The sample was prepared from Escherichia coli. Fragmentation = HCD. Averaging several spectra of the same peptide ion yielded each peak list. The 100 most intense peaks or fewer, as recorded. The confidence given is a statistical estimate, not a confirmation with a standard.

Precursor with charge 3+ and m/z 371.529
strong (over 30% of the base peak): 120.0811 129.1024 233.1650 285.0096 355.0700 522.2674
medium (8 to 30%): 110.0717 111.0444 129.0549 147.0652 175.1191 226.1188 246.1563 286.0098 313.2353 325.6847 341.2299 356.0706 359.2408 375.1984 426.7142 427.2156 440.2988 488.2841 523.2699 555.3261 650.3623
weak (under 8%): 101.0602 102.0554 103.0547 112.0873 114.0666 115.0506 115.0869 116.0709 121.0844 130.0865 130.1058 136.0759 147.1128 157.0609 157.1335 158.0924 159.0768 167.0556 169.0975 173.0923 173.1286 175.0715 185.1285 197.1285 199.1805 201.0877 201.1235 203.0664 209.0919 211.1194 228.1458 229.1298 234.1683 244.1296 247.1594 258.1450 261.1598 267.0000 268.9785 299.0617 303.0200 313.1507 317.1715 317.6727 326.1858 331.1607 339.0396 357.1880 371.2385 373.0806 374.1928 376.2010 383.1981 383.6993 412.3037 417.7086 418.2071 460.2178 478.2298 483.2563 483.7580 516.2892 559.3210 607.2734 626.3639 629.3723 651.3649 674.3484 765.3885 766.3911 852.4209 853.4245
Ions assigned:
102.06	immonium E
112.09	immonium R-NH3
120.08	immonium F
121.08	immonium F iso1
158.09	y1-NH3
173.09	internal EA-CO
173.13	internal IS-CO
175.07	internal SD-CO
175.12	y1
201.09	internal EA
201.12	internal IS
203.07	internal SD
228.15	y2-H2O
229.13	y2-NH3
233.17	a2
234.17	a2 iso1
244.13	internal DK
246.16	y2
247.16	y2 iso1
261.16	b2
313.15	internal SDK-H2O
317.17	y5-NH3++
317.67	y5-NH3++ iso1
325.68	y5++
326.19	y5++ iso1
331.16	internal SDK
357.19	y3-H2O
374.19	y6-H2O++
375.20	y3
376.20	y3 iso1
383.20	y6++
383.70	y6++ iso1
417.71	y7-H2O++
418.21	y7-H2O++ iso1
426.71	y7++
427.22	y7++ iso1
478.23	internal SDKF
483.26	y8++
483.76	y8++ iso1
522.27	y4
523.27	y4 iso1
650.36	y5
651.36	y5 iso1
765.39	y6
766.39	y6 iso1
852.42	y7
853.42	y7 iso1
Plausible peptides:
- FISDKFEAR (prob. 0.99)
Modifications: none
Formula: C51H77N13O15
Calculated monoisotopic mass: 1111.5662 Da
Bonds covered: 8 of 8
Residues whose order the peaks leave open: none